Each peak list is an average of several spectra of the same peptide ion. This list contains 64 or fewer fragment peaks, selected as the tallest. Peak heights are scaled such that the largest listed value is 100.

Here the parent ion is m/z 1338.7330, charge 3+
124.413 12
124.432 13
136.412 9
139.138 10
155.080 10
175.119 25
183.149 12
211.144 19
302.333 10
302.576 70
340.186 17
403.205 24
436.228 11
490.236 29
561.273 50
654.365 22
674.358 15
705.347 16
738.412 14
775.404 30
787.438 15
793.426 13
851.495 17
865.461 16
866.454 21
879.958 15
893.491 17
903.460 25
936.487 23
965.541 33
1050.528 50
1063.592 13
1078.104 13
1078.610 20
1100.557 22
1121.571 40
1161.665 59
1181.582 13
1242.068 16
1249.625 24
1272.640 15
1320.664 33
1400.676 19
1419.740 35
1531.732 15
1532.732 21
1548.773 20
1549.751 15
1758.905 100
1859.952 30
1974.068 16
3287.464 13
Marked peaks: 175.119 = y1; 403.205 = y4; 490.236 = y5; 561.273 = y6; 674.358 = y7; 775.404 = y8; 903.460 = y9; 1050.528 = y10; 1121.571 = y11; 1249.625 = y12; 1320.664 = y13; 1419.740 = y14; 1548.773 = y15; 1758.905 = y17; 879.958 = y17++; 1859.952 = y18; 738.412 = b7; 851.495 = b8; 965.541 = b9; 1161.665 = b11; 787.438 = b15++; 1078.104 = b21++; 1531.732 = y15-NH3; 183.149 = internal PI-CO; 211.144 = internal PI; 340.186 = internal PIE; 1078.610 = b21++ isotope; 1532.732 = y15-NH3 isotope; 1549.751 = y15 isotope
Top hit: LGVPKDQLNPVPAMLLGALNLTPIEVAQAFQTIASGGNR (99%)
Mods: none
Chemical formula: C179H297N49O53S
Calculated monoisotopic mass: 4013.1772 Da
Explained intensity: 67%
Cleavages seen: 20 of 38
Order not shown by the fragments: L1-Q7, P10-V11, P12-L15, L16-L21, P23-I24, G36-N38

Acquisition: Species: Escherichia coli. Ion dissociation was performed by HCD.